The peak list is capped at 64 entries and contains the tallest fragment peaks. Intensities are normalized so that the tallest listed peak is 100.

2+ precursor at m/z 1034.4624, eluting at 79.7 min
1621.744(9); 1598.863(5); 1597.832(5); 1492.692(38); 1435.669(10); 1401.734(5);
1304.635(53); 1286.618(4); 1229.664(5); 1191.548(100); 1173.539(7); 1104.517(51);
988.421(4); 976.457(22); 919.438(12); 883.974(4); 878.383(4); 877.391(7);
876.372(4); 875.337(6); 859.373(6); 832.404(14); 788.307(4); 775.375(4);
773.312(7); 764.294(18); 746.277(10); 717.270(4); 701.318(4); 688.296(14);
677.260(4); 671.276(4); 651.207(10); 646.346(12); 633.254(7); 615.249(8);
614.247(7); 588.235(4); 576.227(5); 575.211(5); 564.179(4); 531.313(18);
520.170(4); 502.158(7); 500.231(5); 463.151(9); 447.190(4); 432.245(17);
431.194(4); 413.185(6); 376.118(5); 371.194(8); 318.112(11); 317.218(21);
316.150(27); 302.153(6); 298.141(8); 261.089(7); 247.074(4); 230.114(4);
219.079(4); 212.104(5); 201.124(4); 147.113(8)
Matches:
1) LSDMEGMLSAGGSGEDVDGLK (prob. 0.99)
Mods: none; Elemental formula: C83H138N22O35S2; Monoisotopic mass: 2066.9136 Da; Mass error: -1.6 ppm; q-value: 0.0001; Measured neutral mass: 2066.910 Da
Fragment matches:
1621.744(9) y17; 1598.863(5) ?; 1597.832(5) ?; 1492.692(38) y16; 1435.669(10) y15; 1401.734(5) ?;
1304.635(53) y14; 1286.618(4) y14-18; 1229.664(5) ?; 1191.548(100) y13; 1173.539(7) y13-18; 1104.517(51) y12;
988.421(4) ?; 976.457(22) y10; 919.438(12) y9; 883.974(4) ?; 878.383(4) ?; 877.391(7) ?;
876.372(4) ?; 875.337(6) ?; 859.373(6) b8-18; 832.404(14) y8; 788.307(4) ?; 775.375(4) ?;
773.312(7) ?; 764.294(18) b7; 746.277(10) ?; 717.270(4) ?; 701.318(4) ?; 688.296(14) ?;
677.260(4) ?; 671.276(4) ?; 651.207(10) ?; 646.346(12) y6; 633.254(7) b6; 615.249(8) b6-18;
614.247(7) ?; 588.235(4) ?; 576.227(5) ?; 575.211(5) ?; 564.179(4) ?; 531.313(18) y5;
520.170(4) ?; 502.158(7) ?; 500.231(5) ?; 463.151(9) int SDME; 447.190(4) b4; 432.245(17) y4;
431.194(4) int EGML; 413.185(6) ?; 376.118(5) int DME; 371.194(8) ?; 318.112(11) int MEG; 317.218(21) y3;
316.150(27) b3; 302.153(6) int GML; 298.141(8) b3-18; 261.089(7) int ME; 247.074(4) int DM; 230.114(4) ?;
219.079(4) int DM-28; 212.104(5) ?; 201.124(4) b2; 147.113(8) y1

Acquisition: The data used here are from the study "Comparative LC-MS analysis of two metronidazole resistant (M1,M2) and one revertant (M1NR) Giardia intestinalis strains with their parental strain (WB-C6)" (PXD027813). Organism: Giardia lamblia ATCC 50803. Sample details: material: trophozoite cells; medium: TYI-S-33; strain: WB-C6; genotype: parental, metronidazole sensitive. Proteins were proteolysed with trypsin. Precursors were fragmented using HCD; instrument: Q Exactive Plus.